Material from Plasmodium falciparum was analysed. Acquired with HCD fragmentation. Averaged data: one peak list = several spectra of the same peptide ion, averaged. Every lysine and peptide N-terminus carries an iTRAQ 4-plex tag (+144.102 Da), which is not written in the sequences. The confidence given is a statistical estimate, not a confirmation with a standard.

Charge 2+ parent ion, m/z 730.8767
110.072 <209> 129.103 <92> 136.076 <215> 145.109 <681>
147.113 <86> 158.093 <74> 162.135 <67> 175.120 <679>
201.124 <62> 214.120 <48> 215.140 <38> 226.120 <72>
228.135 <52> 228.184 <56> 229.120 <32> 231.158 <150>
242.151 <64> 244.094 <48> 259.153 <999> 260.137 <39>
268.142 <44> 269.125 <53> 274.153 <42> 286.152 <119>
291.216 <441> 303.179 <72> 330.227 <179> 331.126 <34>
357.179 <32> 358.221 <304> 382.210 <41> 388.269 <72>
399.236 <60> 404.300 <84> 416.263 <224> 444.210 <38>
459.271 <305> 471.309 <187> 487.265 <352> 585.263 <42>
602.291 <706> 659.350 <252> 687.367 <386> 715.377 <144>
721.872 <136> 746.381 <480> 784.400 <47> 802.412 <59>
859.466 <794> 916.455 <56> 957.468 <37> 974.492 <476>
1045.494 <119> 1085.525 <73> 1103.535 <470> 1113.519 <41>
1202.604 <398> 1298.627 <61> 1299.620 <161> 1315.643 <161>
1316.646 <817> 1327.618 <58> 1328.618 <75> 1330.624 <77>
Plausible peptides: {"NVEDLSGGELQR": 0.99}
Intensity explained: 70%
Stretches of unproven order: none
What each peak is:
110.072 <209>[?] 129.103 <92>[?] 136.076 <215>[?] 145.109 <681>[whole tag]
147.113 <86>[?] 158.093 <74>[y1-NH3] 162.135 <67>[?] 175.120 <679>[y1]
201.124 <62>[internal LS] 214.120 <48>[?] 215.140 <38>[?] 226.120 <72>[?]
228.135 <52>[?] 228.184 <56>[?] 229.120 <32>[internal VE] 231.158 <150>[a1]
242.151 <64>[internal LQ] 244.094 <48>[internal GGE] 259.153 <999>[b1] 260.137 <39>[?]
268.142 <44>[?] 269.125 <53>[?] 274.153 <42>[?] 286.152 <119>[y2-NH3]
291.216 <441>[?] 303.179 <72>[y2] 330.227 <179>[a2] 331.126 <34>[internal SGGE]
357.179 <32>[internal GGEL] 358.221 <304>[b2] 382.210 <41>[?] 388.269 <72>[?]
399.236 <60>[y3-NH3] 404.300 <84>[?] 416.263 <224>[y3] 444.210 <38>[?]
459.271 <305>[a3] 471.309 <187>[?] 487.265 <352>[b3] 585.263 <42>[b4-NH3]
602.291 <706>[b4] 659.350 <252>[y6] 687.367 <386>[?] 715.377 <144>[b5]
721.872 <136>[p-H2O^2] 746.381 <480>[y7] 784.400 <47>[b6-H2O] 802.412 <59>[b6]
859.466 <794>[y8] 916.455 <56>[b8] 957.468 <37>[y9-NH3] 974.492 <476>[y9]
1045.494 <119>[b9] 1085.525 <73>[y10-H2O] 1103.535 <470>[y10] 1113.519 <41>[?]
1202.604 <398>[y11] 1298.627 <61>[?] 1299.620 <161>[?] 1315.643 <161>[?]
1316.646 <817>[?] 1327.618 <58>[?] 1328.618 <75>[?] 1330.624 <77>[?]